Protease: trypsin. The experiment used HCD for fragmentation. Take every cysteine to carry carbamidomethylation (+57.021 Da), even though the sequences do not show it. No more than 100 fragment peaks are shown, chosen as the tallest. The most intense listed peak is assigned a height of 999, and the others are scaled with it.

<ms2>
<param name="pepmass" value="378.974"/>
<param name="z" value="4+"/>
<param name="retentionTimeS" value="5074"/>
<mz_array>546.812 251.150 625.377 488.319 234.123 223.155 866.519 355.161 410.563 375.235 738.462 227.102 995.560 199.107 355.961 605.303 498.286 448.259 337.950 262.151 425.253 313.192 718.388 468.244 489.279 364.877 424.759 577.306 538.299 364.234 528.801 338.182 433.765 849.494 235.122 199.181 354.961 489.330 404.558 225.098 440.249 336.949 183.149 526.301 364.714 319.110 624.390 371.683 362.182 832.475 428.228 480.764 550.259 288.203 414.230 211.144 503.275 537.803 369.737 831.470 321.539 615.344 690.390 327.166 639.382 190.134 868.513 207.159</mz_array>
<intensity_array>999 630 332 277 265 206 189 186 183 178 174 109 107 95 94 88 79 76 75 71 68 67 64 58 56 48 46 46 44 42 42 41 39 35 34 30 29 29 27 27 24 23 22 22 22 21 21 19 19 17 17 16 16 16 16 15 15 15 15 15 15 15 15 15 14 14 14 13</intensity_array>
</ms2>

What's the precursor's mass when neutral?
Neutral mass = 4 × (m/z − 1.00728) = 1511.867 Da.

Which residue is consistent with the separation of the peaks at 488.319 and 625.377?
That is a gap of 137.058, so it matches histidine (H) (residue mass 137.059).

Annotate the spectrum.
199.107: internal PQ[Deamidated]-CO, 223.155: internal LH-CO, 227.102: internal PQ[Deamidated], 251.150: internal LH, 262.151: y2, 313.192: y5++, 355.161: internal PQ[Deamidated]Q, 364.234: internal LLH, 364.714: y12++++, 364.877: y9+++, 369.737: y6++, 375.235: y3, 410.563: y10+++, 424.759: y7-H2O++, 425.253: y7-NH3++, 433.765: y7++, 448.259: y11+++, 468.244: internal PQ[Deamidated]QL, 488.319: y4, 489.279: y8-H2O++, 498.286: y8++, 537.803: y9-H2O++, 538.299: y9-NH3++, 546.812: y9++, 605.303: internal PQ[Deamidated]QLH, 615.344: y10++, 625.377: y5, 718.388: internal PQ[Deamidated]QLHL, 738.462: y6, 849.494: y7-NH3, 866.519: y7, 995.560: y8

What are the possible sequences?
GLLHPQ[Deamidated]QLHLLSR
Reliability: almost certain, 98%
Also possible: none found